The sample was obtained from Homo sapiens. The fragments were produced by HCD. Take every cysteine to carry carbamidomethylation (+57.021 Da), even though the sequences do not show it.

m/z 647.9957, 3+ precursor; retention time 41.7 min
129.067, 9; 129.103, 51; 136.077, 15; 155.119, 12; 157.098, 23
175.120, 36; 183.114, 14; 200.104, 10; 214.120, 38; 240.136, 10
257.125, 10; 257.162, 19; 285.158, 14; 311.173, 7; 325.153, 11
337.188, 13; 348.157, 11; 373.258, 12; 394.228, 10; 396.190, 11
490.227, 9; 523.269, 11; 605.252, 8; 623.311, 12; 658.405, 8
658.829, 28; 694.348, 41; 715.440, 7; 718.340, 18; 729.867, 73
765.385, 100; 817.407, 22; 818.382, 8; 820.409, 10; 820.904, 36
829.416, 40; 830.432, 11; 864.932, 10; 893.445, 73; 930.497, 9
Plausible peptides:
  GVGAQAAAAAEEEEREVVR, 0.99
Calculated mass: 1940.9552 Da; Precursor mass error: +5.2 ppm; Intensity explained: 79%; Backbone bonds with an ion: 13 of 18; Protein match: TBC1 domain family member 25 (TBC1D25, Q3MII6); Location: 19-37; Measured neutral mass: 1940.965 Da; Residues whose order the peaks leave open: G1-V2, A10-E11, R15-E16
Peak assignments:
129.067,internal GA
129.103,a2
157.098,b2
175.120,y1
200.104,internal AQ
214.120,b3
257.125,internal GAQ
257.162,y2-NH3
285.158,b4
373.258,y3
394.228,y6^2
396.190,b5-NH3
523.269,y8^2
623.311,y10^2
658.405,y5
658.829,y11^2
694.348,y12^2
729.867,y13^2
765.385,y14^2
820.409,y15-H2O^2
820.904,y15-NH3^2
829.416,y15^2
864.932,y16^2
893.445,y17^2